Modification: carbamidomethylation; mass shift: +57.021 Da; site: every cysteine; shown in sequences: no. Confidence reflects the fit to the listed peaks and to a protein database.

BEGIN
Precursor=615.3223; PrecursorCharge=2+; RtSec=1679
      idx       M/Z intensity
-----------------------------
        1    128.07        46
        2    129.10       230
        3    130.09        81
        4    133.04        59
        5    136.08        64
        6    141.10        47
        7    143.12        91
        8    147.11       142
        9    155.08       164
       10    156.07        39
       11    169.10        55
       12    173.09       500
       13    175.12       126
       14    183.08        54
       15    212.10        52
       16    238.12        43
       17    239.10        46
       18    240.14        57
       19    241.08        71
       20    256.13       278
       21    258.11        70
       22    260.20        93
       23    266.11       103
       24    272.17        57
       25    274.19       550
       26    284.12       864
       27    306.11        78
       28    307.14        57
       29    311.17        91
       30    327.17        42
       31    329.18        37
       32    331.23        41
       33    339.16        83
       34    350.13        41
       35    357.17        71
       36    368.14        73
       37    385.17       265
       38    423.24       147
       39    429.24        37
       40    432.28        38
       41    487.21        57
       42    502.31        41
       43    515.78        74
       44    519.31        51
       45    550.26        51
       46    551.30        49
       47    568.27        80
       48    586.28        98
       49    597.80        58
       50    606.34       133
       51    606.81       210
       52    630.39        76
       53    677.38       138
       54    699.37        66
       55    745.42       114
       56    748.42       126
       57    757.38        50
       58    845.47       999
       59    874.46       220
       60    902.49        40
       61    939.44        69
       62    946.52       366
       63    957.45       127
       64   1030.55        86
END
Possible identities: {"[Delta:H(2)C(2)]-EQTPAASSTAIK": "85%"}
Modifications: an acetaldehyde adduct on the N-terminus
Calculated monoisotopic mass: 1228.6299 Da
Precursor mass error: +0.1 ppm
Intensity explained: 64%
Precursor neutral mass: 1228.630 Da
Marked peaks:
* 128.07 = a1
* 129.10 = y1-H2O
* 130.09 = y1-NH3
* 141.10 = internal-PA-CO
* 147.11 = y1
* 155.08 = internal-TA-H2O
* 156.07 = b1
* 169.10 = internal-PA
* 173.09 = internal-TA
* 240.14 = internal-PAA
* 256.13 = a2
* 260.20 = y2
* 266.11 = b2-H2O
* 284.12 = b2
* 327.17 = internal-QTP
* 331.23 = y3
* 357.17 = a3
* 368.14 = b3-NH3
* 385.17 = b3
* 423.24 = y9++
* 432.28 = y4
* 519.31 = y5
* 606.34 = y6
* 606.81 = parent-NH3++
* 677.38 = y7
* 748.42 = y8
* 845.47 = y9
* 946.52 = y10

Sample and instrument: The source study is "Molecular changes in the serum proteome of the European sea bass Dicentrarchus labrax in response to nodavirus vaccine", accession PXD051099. This one is from Dicentrarchus labrax. Sample conditions: material: blood serum. The enzyme used for digestion was trypsin. Acquired on Orbitrap Exploris 480.